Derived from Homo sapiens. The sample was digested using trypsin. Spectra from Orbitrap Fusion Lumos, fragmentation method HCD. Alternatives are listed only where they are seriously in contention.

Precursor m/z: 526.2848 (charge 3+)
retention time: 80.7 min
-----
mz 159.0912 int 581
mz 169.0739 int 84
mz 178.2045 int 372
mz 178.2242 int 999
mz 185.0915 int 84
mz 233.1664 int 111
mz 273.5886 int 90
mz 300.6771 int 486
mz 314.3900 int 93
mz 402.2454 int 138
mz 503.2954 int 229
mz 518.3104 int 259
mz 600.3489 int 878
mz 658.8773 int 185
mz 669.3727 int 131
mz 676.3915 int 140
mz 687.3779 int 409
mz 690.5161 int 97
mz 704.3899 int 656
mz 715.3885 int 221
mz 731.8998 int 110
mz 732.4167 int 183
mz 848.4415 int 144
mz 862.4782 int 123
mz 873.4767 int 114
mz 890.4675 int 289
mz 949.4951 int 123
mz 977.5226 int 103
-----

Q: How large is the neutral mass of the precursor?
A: Evaluating 3 × (m/z − 1.00728) gives 1575.833 Da.

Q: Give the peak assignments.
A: 402.2454 y3 +INR; 503.2954 y4 +T; 600.3489 y5 +P; 300.6771 y5^2; 687.3779 y6 +S; 518.3104 b4; 704.3899 b5 +W; 890.4675 b6 +W; 669.3727 y6-H2O; 676.3915 a5; 862.4782 a6; 185.0915 internal SP; 159.0912 imm(W)

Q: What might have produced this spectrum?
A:
1) RFTLWWSPTINR - 99%

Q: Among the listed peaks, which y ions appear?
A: y3, y4, y5 and y6.